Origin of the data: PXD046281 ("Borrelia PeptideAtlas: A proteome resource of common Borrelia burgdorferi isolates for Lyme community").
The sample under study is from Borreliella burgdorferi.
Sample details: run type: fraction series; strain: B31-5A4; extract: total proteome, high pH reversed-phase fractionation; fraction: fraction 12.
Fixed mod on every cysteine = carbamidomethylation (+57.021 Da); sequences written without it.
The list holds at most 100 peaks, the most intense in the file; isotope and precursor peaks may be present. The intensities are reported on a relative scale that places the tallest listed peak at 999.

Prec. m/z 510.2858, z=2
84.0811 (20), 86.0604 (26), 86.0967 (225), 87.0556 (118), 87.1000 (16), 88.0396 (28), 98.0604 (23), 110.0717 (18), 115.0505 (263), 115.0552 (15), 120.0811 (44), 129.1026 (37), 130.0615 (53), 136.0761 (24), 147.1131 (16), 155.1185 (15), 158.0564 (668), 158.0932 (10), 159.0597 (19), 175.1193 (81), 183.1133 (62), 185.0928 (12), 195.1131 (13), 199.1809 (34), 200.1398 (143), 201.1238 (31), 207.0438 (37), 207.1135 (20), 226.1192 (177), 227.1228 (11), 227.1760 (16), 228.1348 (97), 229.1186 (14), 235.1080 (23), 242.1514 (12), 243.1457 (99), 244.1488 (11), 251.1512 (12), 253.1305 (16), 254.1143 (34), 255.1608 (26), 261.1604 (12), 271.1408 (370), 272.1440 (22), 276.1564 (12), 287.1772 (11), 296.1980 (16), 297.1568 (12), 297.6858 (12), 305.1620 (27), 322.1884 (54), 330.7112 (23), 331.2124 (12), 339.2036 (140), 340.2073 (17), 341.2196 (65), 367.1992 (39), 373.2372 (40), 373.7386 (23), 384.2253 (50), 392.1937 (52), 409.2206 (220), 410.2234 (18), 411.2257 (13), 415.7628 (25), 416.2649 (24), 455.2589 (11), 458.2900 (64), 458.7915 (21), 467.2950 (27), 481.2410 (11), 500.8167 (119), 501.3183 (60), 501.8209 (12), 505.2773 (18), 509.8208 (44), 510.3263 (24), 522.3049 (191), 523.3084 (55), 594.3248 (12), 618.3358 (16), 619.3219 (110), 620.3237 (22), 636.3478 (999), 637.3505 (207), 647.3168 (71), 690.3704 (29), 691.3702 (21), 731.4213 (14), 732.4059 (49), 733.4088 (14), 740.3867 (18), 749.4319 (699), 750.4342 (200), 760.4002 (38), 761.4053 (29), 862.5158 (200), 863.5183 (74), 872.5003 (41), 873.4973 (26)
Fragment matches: 175.1193 = y(1), 322.1884 = y(2), 409.2206 = y(3), 522.3049 = y(4), 636.3478 = y(5), 749.4319 = y(6), 862.5158 = y(7), 158.0932 = y(1)-NH3, 305.1620 = y(2)-NH3, 392.1937 = y(3)-NH3, 505.2773 = y(4)-NH3, 618.3358 = y(5)-H2O, 619.3219 = y(5)-NH3, 731.4213 = y(6)-H2O, 732.4059 = y(6)-NH3, 183.1133 = int(IS-H2O), 199.1809 = int(LL-CO), 200.1398 = int(LN-CO), 201.1238 = int(IS), 207.1135 = int(SF-CO), 227.1760 = int(LL), 228.1348 = int(LN), 235.1080 = int(SF), 341.2196 = int(LLN), 86.0967 = Imm-L/I, 87.0556 = Imm-N, 120.0811 = Imm-F, 87.1000 = Imm-L/I M+1, 410.2234 = y(3) M+1, 523.3084 = y(4) M+1, 620.3237 = y(5)-NH3 M+1, 637.3505 = y(5) M+1, 733.4088 = y(6)-NH3 M+1, 750.4342 = y(6) M+1, 863.5183 = y(7) M+1
Top hit: [Acetyl]-N[Deamidated]LLNISFR
Posterior probability: 75%
Also possible: [Acetyl]-NLLNISFR as its M+1 isotope [10%]
The extra dalton could be deamidation or an isotope peak.
Precursor neutral mass: 1018.557 Da